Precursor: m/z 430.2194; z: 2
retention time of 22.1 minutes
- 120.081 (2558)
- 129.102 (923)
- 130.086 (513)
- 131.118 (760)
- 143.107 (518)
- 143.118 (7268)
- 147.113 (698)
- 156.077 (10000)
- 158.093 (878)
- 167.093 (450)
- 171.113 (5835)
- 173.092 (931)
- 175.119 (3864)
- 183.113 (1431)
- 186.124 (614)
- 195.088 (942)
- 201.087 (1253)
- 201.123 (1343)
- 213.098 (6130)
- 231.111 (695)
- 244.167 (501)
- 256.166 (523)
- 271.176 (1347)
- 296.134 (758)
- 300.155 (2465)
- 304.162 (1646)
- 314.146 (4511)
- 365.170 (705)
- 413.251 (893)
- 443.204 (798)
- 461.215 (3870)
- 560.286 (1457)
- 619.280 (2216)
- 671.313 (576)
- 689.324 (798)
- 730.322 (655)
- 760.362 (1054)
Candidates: {"VAEQQER": "90%"}
PTMs: none; Formula: C34H58N12O14; Calculated monoisotopic mass: 858.4195 Da; Precursor mass error: +5.5 ppm; Share of listed intensity explained: 34%; Cleavages seen: 5 of 6; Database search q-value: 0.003; Neutral mass: 858.424 Da
Labelled peaks: 143.118 is a2, 158.093 is y1-NH3, 171.113 is b2, 175.119 is y1, 300.155 is b3, 304.162 is y2, 671.313 is y5-H2O, 689.324 is y5, 760.362 is y6

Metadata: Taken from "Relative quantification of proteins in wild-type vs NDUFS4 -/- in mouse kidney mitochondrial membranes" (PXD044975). Sample from Mus musculus. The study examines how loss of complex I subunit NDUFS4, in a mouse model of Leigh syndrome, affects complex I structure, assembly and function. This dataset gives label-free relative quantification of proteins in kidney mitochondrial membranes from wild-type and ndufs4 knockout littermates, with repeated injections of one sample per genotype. Conditions of this sample: material: kidney mitochondrial membranes; genotype: Ndufs4 knockout (-/-); health: Leigh syndrome model; time: age 4-5 weeks. The digest was prepared with trypsin. Precursors were fragmented using HCD; instrument: Q Exactive HF.